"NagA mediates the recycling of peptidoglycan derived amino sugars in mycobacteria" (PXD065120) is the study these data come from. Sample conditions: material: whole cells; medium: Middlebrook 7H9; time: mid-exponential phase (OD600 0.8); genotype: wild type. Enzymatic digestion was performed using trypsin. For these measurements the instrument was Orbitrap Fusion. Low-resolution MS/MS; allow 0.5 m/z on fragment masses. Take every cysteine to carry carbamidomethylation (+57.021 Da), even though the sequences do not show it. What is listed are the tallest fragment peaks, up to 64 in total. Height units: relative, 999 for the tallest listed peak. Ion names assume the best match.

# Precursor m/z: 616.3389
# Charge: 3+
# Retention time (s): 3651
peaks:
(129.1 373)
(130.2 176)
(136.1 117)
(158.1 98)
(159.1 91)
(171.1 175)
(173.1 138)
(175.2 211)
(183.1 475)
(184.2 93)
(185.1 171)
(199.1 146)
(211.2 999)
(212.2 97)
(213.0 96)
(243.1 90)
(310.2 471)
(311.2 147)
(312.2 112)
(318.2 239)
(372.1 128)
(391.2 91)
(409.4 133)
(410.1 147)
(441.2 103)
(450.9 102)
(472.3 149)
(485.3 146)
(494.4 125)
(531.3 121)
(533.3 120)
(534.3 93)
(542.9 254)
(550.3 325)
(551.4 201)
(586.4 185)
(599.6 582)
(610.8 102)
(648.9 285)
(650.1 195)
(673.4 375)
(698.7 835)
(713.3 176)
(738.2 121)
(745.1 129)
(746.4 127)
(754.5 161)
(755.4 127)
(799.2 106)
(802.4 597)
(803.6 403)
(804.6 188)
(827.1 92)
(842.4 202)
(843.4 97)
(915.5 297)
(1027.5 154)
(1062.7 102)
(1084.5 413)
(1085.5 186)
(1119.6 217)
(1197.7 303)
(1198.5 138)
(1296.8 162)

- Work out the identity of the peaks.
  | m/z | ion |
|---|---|
| 129.1 | b2 |
| 136.1 | imm. Y |
| 158.1 | y1-NH3 |
| 175.2 | y1 or y3^2 |
| 494.4 | b11-H2O^2 |
| 533.3 | b6-H2O or y6-NH3 |
| 542.9 | y11^2 |
| 550.3 | y6 |
| 599.6 | y12^2 |
| 648.9 | y13^2 |
| 698.7 | y14^2 |
| 713.3 | y7 |
| 842.4 | y8 |
| 843.4 | y8 13C |
| 1027.5 | y10 |
| 1084.5 | y11 |
| 1085.5 | y11 13C |
| 1197.7 | y12 |
| 1198.5 | y12 13C |
| 1296.8 | y13 |

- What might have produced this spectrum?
  AGIPLVVLGGKEYGSGSSR
Chance of being right: 99%